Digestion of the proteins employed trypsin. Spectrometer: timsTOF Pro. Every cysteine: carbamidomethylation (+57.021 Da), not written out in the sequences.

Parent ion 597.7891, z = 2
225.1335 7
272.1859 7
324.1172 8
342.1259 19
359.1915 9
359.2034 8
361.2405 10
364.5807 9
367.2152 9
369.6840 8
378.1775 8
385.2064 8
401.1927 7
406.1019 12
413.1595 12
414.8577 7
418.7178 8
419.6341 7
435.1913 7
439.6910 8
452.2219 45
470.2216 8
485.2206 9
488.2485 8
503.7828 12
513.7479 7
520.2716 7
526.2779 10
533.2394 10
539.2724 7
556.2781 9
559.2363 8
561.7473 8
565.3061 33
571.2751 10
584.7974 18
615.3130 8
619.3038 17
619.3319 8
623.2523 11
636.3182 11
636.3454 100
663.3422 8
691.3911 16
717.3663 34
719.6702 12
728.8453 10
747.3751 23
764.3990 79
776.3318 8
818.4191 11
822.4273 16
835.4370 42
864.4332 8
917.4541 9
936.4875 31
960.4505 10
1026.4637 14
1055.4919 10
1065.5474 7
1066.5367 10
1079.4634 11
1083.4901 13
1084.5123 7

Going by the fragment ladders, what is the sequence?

The precursor is at m/z 597.7891, its charge is 2+, and its neutral mass is 1193.564 Da.

y-ion series, C-terminus onward, starting at 19.018 (water plus a proton):
y? 452.2219: +433.2041 = an open gap
y? 565.3061: +113.0842 = L/I
y? 636.3454: +71.0393 = A
y? 764.3990: +128.0536 = Q
y? 835.4370: +71.0380 = A
y? 936.4875: +101.0505 = T
y? 1065.5474: +129.0599 = E
From the end of the y ladder to the whole peptide (MH+): 129.02 = E

Result: EETAQAL[433.2041], incomplete where a mass is shown. Leu and Ile weigh the same, so both are written L.

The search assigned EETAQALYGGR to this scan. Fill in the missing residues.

Gap 433.2041 -> YGGR (433.207)
The peptide's calculated mass is 1193.568 Da.

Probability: 0.99
Peak annotations: b3-18 342.1259 | b4-18 413.1595 | y4-17 435.1913 | y4 452.2219 | b5 559.2363 | y5 565.3061 | y6 636.3454 | y7-17 747.3751 | y7 764.3990 | y8-17 818.4191 | y8 835.4370 | y9 936.4875 | y10 1065.5474